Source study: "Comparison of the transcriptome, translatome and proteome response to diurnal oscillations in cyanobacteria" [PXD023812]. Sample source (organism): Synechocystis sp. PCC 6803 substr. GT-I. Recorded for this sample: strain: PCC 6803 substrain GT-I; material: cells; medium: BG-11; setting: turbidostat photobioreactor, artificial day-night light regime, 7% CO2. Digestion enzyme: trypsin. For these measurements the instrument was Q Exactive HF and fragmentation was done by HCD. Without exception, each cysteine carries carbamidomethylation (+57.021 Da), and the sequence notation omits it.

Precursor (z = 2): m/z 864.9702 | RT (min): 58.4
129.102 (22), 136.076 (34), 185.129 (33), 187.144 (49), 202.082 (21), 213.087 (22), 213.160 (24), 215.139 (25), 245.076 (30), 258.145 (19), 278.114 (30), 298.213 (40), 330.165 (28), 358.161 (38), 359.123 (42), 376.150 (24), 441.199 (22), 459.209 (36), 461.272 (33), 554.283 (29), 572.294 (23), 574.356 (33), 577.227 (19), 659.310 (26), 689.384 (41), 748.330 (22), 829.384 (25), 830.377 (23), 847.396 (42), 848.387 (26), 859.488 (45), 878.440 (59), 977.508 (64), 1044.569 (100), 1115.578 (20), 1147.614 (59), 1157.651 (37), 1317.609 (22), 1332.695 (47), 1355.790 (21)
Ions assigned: 461.272 [y4] | 574.356 [y5 +L] | 689.384 [y6 +N(deam)] | 859.488 [y8 +GL] | 1044.569 [y10 +GQ] | 1157.651 [y11 +L] | 215.139 [b2 +TI] | 330.165 [b3 +D] | 459.209 [b4 +E] | 572.294 [b5 +L] | 129.102 [y1-H2O] | 441.199 [b4-H2O] | 554.283 [b5-H2O] | 187.144 [a2] | 358.161 [int(IDE)]
Putative peptide: TIDELLGQGLN(deam)LSQVK
Estimated confidence: confident, 99%
Close rivals: n/a
Theoretical neutral mass: 1727.9305 Da
Error: -2.7 ppm
Explained intensity: 41%
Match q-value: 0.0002
Protein: Sll1961 protein (sll1961, P73804)
Precursor neutral mass: 1727.926 Da
Order taken from the database: T1-I2, G7-Q8, G9-L10, S13-K16